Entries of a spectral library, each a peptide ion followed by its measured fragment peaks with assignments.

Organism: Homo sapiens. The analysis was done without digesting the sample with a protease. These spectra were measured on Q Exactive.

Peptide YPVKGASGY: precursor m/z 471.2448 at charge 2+
m=129.103;h=8
m=132.102;h=13
m=136.076;h=49 (imm Y)
m=142.087;h=2
m=145.098;h=2
m=147.045;h=5
m=165.055;h=7
m=166.055;h=2
m=169.134;h=6 (internal PV-CO)
m=182.081;h=18 (y1)
m=193.098;h=4
m=197.129;h=4 (internal PV)
m=226.117;h=2
m=226.156;h=2
m=233.129;h=6 (a2)
m=233.151;h=3
m=235.120;h=2
m=239.104;h=9 (y2)
m=261.124;h=6 (b2)
m=274.133;h=2
m=284.685;h=3
m=298.464;h=2
m=325.225;h=4 (internal PVK)
m=326.136;h=5 (y3)
m=327.662;h=3
m=334.729;h=10
m=344.195;h=3 (internal KGAS)
m=357.717;h=3
m=366.214;h=14
m=401.214;h=3
m=453.284;h=6 (internal PVKGA)
m=454.266;h=4
m=495.027;h=7
m=495.101;h=5
m=540.314;h=5 (internal PVKGAS)
m=582.288;h=23 (y6)
m=597.340;h=7
m=681.355;h=30 (y7)
m=760.400;h=7 (b8)
m=778.408;h=100 (y8)
Match confidence: 99%

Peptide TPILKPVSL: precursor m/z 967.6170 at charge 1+
m=129.102;h=11
m=142.592;h=4
m=145.518;h=4
m=155.355;h=4
m=163.426;h=4
m=216.298;h=4
m=241.935;h=14
m=242.186;h=18 (internal LK)
m=292.972;h=5
m=312.191;h=34 (b3)
m=381.247;h=6
m=397.279;h=14 (a4)
m=407.263;h=10 (b4-H2O)
m=415.256;h=10 (y4)
m=425.275;h=84 (b4)
m=543.348;h=18 (y5)
m=553.370;h=100 (b5)
m=627.329;h=16
m=654.347;h=12
m=656.435;h=15 (y6)
m=669.836;h=12
m=749.490;h=21 (b7)
m=783.427;h=16
m=800.915;h=8
m=808.924;h=76
m=809.422;h=55
m=836.522;h=13 (b8)
m=888.469;h=9
m=902.479;h=15
m=910.977;h=37
m=911.475;h=29
m=919.570;h=9
m=923.596;h=17
m=926.505;h=13
m=949.610;h=17 (prec-H2O)
m=958.504;h=31
m=959.007;h=29
m=1018.592;h=10
Match confidence: 99%

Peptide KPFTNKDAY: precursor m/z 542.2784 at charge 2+
m=129.102;h=46
m=136.076;h=30 (imm Y)
m=182.081;h=25 (y1)
m=209.129;h=8 (b2-NH3)
m=217.133;h=10 (internal PF-CO)
m=226.155;h=11 (b2)
m=233.128;h=10
m=245.129;h=8 (internal PF)
m=253.119;h=8 (y2)
m=329.101;h=8
m=355.212;h=11 (b3-H2O)
m=416.222;h=10 (b7²⁺)
m=443.226;h=8 (b8-NH3²⁺)
m=460.222;h=12 (internal PFTN)
m=460.747;h=8
m=492.234;h=12
m=496.239;h=8 (y4)
m=533.766;h=8 (prec-NH3²⁺)
m=588.316;h=21 (b5)
m=606.293;h=8
m=610.287;h=13 (y5)
m=659.338;h=10
m=677.325;h=15
m=685.330;h=23
m=703.341;h=19 (internal PFTNKD)
m=711.331;h=26 (y6)
m=716.411;h=11 (b6)
m=723.347;h=16
m=774.375;h=37
m=813.425;h=9 (b7-H2O)
m=822.406;h=8
m=824.385;h=13
m=831.438;h=10 (b7)
m=858.404;h=31 (y7)
m=886.411;h=13
m=902.464;h=31 (b8)
m=937.446;h=14 (y8-H2O)
m=955.452;h=100 (y8)
m=1065.522;h=25
m=1083.543;h=65 (prec)
Match confidence: 99%